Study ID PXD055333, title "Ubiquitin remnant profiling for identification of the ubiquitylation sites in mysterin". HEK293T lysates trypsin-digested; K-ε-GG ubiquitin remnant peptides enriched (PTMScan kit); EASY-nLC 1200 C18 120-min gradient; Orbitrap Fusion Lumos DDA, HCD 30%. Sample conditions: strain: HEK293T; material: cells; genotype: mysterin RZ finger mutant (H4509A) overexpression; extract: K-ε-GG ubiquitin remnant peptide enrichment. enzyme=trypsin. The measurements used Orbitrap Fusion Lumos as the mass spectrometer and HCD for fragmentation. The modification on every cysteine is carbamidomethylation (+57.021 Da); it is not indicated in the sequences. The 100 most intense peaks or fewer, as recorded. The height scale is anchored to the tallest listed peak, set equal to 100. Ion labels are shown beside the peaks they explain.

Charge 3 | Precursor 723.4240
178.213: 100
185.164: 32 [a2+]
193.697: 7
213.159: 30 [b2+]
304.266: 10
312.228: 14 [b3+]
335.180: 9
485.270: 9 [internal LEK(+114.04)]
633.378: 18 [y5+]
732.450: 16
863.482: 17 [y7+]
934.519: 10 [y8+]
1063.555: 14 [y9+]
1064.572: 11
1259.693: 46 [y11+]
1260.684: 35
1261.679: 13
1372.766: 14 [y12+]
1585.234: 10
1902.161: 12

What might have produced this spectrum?
VIVLEK(+114.04)LPVEAMVTILMR - 0.99

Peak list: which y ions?
y5, y7, y8, y9, y11 and y12.

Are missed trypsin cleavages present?
No, none.